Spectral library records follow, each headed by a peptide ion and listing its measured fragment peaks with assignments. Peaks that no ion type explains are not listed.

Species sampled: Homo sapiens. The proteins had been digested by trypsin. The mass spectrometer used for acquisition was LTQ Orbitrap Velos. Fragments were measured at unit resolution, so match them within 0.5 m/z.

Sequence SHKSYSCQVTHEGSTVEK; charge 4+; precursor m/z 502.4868
224.98; 18.1 <b2> / 397.20; 18.1 <b7^2+> / 476.20; 17.9 <y4> / 494.18; 50.0 <y9^2+> / 543.66; 47.2 <y10^2+> / 595.02; 100.0 <y16^3+> / 620.22; 61.2 <y6> / 629.67; 33.4 <b11^2+> / 702.76; 25.5 <y13^2+> / 749.19; 42.3 <y7> /
807.91; 24.6 <b15-H2O^2+> / 816.90; 28.6 <b15^2+>
Confidence: secure